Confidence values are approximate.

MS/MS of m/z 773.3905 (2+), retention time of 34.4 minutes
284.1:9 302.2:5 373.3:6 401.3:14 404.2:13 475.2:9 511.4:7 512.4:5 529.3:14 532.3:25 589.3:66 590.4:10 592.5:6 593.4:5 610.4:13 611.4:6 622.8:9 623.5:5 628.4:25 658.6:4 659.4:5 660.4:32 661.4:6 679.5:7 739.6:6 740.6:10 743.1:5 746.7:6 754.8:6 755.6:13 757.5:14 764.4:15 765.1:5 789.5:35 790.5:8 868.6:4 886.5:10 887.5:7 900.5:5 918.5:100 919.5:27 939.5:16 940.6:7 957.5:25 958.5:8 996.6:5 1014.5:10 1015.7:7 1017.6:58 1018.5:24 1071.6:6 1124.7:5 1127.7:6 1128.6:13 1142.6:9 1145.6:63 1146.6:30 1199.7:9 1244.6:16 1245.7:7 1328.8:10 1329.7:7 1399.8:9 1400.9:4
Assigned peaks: 284.1 [b3-H2O]; 302.2 [b3]; 373.3 [a4]; 401.3 [b4]; 404.2 [y4]; 475.2 [y5]; 511.4 [b5-H2O]; 529.3 [b5]; 532.3 [y6]; 589.3 [y7]; 590.4 [y7 M+1]; 610.4 [b6-H2O]; 622.8 [y13^2]; 628.4 [b6]; 660.4 [y8]; 661.4 [y8 M+1]; 679.5 [y14^2]; 739.6 [b7-H2O]; 757.5 [b7]; 764.4 [p-H2O^2]; 789.5 [y9]; 790.5 [y9 M+1]; 868.6 [b8-H2O]; 886.5 [b8]; 887.5 [b8 M+1]; 900.5 [y10-H2O]; 918.5 [y10]; 919.5 [y10 M+1]; 939.5 [b9-H2O]; 957.5 [b9]; 958.5 [b9 M+1]; 996.6 [b10-H2O]; 1014.5 [b10]; 1015.7 [b10 M+1]; 1017.6 [y11]; 1018.5 [y11 M+1]; 1071.6 [b11]; 1124.7 [b12-H2O]; 1127.7 [y12-H2O]; 1128.6 [y12-NH3]; 1142.6 [b12]; 1145.6 [y12]; 1146.6 [y12 M+1]; 1199.7 [b13]; 1244.6 [y13]; 1245.7 [y13 M+1]; 1328.8 [b14]; 1329.7 [b14 M+1]; 1399.8 [b15]; 1400.9 [b15 M+1]
Sequence: TSLVQVEEAGGAGEAK [very strong]
Mods: none
Molecular formula: C64H108N18O26
Share of listed intensity explained: 91%
Observed mass: 1544.766 Da
Order not fixed by the main ion series: T1-S2

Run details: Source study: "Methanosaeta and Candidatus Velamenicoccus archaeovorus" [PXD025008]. Sample conditions: run type: fraction series; organism: Methanosaeta and Candidatus Velamenicoccus archaeovorus (enrichment culture); material: cells; medium: methanogenic medium with limonene as carbon source; extract: 10 000 S pellet (10kS cells); fraction: gel slice 01. Digestion of the proteins employed trypsin. The spectra come from LTQ Orbitrap Velos, and fragmentation was by CID. Fragment tolerance: 0.5 m/z.